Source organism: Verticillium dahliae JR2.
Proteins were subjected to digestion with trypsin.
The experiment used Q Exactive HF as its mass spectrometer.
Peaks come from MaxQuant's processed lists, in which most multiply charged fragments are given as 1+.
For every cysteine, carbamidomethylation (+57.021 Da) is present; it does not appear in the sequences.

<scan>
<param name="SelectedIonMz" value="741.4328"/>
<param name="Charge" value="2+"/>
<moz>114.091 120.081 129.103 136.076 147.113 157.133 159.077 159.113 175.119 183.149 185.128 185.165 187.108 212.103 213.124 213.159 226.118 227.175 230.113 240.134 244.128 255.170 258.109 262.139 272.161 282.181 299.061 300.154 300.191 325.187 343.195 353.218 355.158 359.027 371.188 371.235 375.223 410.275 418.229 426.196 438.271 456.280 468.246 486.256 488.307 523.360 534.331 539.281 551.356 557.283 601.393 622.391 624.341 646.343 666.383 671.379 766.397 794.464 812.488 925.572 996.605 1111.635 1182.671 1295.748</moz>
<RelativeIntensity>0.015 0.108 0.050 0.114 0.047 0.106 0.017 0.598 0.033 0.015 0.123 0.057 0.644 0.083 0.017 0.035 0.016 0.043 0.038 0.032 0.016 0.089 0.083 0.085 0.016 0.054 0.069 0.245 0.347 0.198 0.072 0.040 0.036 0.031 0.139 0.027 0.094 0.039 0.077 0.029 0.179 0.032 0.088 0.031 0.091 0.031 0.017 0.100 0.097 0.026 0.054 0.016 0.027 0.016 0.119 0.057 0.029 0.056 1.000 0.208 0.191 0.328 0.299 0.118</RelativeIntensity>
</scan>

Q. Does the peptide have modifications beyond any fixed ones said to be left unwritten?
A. No modification to report.

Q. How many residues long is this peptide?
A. Length: 14 residues.

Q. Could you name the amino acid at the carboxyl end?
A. Lysine, K.

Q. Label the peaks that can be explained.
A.
- 147.113: y1 +K
- 262.139: y2 +D
- 375.223: y3 +L
- 488.307: y4 +L
- 601.393: y5 +L
- 812.488: y7 +PN
- 925.572: y8 +L
- 996.605: y9 +A
- 1111.635: y10 +D
- 1182.671: y11 +A
- 1295.748: y12 +L
- 187.108: b2 +SV
- 300.191: b3 +L
- 486.256: b5 +AD
- 129.103: y1-H2O
- 244.128: y2-H2O
- 282.181: b3-H2O
- 353.218: b4-H2O
- 468.246: b5-H2O
- 539.281: b6-H2O
- 159.113: a2
- 157.133: int(LA-CO)
- 185.128: int(LA)
- 185.165: int(VL-CO)
- 212.103: int(PN)
- 213.159: int(VL)
- 227.175: int(LL)
- 258.109: int(ADA)
- 300.154: int(LAD)
- 325.187: int(LPN)
- 438.271: int(LPNL)
- 551.356: int(PNLLL)
- 666.383: int(PNLLLD)

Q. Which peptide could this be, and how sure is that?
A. SVLADALPNLLLDK, probability 99%

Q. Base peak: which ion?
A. The peak at m/z 812.488 belongs to y7, i.e. the last 7 residues (PNLLLDK), charge 1+.

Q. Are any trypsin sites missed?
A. Count: 0.

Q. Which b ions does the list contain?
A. b2, b3 and b5.

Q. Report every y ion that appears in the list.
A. y1, y2, y3, y4, y5, y7, y8, y9, y10, y11 and y12.